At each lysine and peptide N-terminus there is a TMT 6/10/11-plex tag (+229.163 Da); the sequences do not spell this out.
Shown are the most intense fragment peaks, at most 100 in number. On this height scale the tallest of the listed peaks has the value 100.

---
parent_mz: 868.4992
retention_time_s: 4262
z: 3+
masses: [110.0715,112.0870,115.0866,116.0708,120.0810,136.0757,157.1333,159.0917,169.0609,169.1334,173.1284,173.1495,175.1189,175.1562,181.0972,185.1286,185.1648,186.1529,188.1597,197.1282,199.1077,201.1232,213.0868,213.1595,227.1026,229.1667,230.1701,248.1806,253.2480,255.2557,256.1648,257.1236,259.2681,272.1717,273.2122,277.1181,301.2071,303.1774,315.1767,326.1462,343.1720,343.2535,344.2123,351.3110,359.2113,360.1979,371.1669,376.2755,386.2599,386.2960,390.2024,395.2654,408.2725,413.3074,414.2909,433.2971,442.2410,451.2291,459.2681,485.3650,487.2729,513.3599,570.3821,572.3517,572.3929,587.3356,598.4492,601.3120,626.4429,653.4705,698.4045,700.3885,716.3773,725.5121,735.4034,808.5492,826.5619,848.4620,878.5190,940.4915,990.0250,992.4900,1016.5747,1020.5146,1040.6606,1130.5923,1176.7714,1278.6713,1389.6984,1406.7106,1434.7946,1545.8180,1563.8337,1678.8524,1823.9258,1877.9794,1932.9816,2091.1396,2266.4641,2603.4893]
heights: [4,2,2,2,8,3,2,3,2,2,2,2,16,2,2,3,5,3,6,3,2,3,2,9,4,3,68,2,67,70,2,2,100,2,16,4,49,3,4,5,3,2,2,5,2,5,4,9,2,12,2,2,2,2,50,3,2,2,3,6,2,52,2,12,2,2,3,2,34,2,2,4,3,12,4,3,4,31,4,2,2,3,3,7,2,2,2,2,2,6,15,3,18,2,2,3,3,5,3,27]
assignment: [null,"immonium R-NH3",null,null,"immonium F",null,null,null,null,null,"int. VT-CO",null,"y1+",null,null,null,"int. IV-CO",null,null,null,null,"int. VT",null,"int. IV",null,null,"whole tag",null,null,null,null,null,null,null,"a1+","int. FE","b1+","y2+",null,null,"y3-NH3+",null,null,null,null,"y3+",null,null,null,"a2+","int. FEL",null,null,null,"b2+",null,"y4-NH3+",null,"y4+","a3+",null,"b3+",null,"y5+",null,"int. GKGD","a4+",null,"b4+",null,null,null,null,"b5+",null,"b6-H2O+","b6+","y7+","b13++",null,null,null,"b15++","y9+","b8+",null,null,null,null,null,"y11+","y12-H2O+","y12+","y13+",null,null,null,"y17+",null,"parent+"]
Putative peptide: AIVIVTVN(deam)EGKGDFELVGQR
Estimated probability: 0.99
Modifications: deamidation on N8; Elemental formula: C111[13C]8H197N27[15N]2O35; Calculated mass: 2602.4736 Da; Precursor error: +0.8 ppm; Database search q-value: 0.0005; Measured neutral mass: 2602.476 Da; Order not fixed by the main ion series: G10-K11, G12-D13, F14-E15

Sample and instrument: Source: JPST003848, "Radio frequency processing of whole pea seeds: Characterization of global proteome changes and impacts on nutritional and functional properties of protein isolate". Species sampled: Lathyrus oleraceus subsp. oleraceus. Recorded for this sample: material: seed protein isolate. Peptides were produced with trypsin as the protease. Acquisition instrument: Q Exactive.